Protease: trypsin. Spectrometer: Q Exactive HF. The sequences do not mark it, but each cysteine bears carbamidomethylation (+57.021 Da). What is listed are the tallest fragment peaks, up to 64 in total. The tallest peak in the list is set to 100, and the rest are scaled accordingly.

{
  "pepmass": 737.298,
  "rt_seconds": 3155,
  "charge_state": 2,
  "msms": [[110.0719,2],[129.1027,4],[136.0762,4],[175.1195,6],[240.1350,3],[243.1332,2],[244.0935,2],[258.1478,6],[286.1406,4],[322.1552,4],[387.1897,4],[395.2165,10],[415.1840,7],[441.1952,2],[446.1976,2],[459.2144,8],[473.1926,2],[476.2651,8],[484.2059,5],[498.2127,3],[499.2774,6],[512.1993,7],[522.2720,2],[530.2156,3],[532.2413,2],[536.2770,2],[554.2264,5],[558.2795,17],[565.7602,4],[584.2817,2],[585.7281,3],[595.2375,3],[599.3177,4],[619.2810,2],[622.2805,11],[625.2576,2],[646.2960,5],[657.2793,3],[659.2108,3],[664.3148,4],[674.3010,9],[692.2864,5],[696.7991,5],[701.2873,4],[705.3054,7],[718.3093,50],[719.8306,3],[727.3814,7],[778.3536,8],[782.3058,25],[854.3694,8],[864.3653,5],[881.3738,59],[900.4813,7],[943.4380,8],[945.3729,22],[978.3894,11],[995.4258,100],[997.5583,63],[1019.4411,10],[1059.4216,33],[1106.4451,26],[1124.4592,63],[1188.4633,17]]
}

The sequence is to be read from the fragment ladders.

In neutral form, the 2+ precursor at m/z 737.298 has a mass of 1472.581 Da.

y series, read from the C-terminus, beginning at water plus a proton (19.018):
y1 175.1195: +156.1017 = R
y2 322.1552: +147.0357 = M(+15.99)
y3 459.2144: +137.0592 = H
y4 622.2805: +163.0661 = Y
y5 782.3058: +160.0253 = C(+57.02)
y6 945.3729: +163.0671 = Y
y7 1059.4216: +114.0487 = N
y8 1188.4633: +129.0417 = E
Spacing between the final y ion and MH+: 285.13 = a gap, perhaps E + R

The b ions, taken from the N-terminus, build up from a proton (1.007):
b? 286.1406: +285.1333 = a gap, perhaps E + R, or V + W
b? 415.1840: +129.0434 = E
b? 692.2864: +277.1024 = a gap, perhaps N + Y

These steps get as far as [285.1333 Da]ENYCYHM(+15.99)R, leaving the gaps open.

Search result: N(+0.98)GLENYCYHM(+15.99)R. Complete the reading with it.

N(+0.98)GL weighs 285.132, for the gap of 285.1333.
The peptide's calculated mass is 1472.581 Da.

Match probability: 98%
Matched peaks: y8-64 at 1124.4592 | y6-64 at 881.3738 | y5-64 at 718.3093 | y7 at 1059.4216 | y5 at 782.3058 | y6 at 945.3729 | y4-64 at 558.2795 | y8 at 1188.4633 | y4 at 622.2805 | y3-64 at 395.2165 | y3 at 459.2144 | b4 at 415.1840 | b5-17 at 512.1993 | precursor-64(2+) at 705.3054 | y1 at 175.1195 | a3 at 258.1478 | b6 at 692.2864 | b3 at 286.1406 | y2 at 322.1552 | a4 at 387.1897 | imm. Y at 136.0762 | y8-18(2+) at 585.7281 | y7(2+) at 530.2156 | y7-64(2+) at 498.2127 | imm. H at 110.0719 | y6(2+) at 473.1926